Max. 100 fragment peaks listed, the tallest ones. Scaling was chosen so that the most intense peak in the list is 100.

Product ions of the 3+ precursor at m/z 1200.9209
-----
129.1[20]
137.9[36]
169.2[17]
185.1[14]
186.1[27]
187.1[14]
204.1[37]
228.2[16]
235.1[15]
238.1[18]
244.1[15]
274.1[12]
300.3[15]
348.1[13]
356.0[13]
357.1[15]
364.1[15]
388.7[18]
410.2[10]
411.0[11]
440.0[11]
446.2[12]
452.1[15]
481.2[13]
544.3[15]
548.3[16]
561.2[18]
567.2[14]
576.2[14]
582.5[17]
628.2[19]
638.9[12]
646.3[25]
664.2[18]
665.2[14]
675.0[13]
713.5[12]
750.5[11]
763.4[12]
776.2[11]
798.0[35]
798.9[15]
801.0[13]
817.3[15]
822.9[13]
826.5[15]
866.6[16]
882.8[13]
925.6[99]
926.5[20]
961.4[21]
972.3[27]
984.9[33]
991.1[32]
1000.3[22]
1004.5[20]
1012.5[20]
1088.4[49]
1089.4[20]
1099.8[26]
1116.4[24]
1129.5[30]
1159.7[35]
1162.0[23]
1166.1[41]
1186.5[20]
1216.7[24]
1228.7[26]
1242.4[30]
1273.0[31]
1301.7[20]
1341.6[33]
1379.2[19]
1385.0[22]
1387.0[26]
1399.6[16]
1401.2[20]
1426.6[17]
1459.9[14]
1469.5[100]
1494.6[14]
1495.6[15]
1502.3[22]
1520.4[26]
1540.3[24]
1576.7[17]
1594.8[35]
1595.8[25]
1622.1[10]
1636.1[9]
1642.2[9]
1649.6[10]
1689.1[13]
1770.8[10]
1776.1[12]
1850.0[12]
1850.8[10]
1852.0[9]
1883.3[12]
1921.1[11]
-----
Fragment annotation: y1-H2O at 129.1; y6^2+ at 357.1; y5 at 576.2; b7-H2O at 646.3; b7 at 664.2; y6 at 713.5; y14^2+ at 798.0; y7 at 826.5; y18^2+ at 961.4; y8 at 1012.5; y22^2+ at 1162.0; y10 at 1228.7; y11 or y27^2+ at 1341.6; b30-H2O^2+ at 1379.2; y30^2+ at 1469.5; y32^2+ at 1540.3; y14 at 1594.8; y14 M+1 at 1595.8; y17 at 1850.0; y17 M+1 at 1850.8; y18 at 1921.1
Plausible peptides: {"GTSFEAAPASGGSASSDTVAPSAPVGLSEWLHQSLTK": "90%"}
Theoretical neutral mass: 3599.7380 Da
Error: +0.8 ppm
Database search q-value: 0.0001
Observed mass: 3599.741 Da

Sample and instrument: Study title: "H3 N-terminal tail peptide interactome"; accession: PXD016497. Source species: Xenopus laevis. Peptides were produced with trypsin as the protease. Acquisition: HCD on Orbitrap Fusion. Fragments were measured at unit resolution, so match them within 0.5 m/z.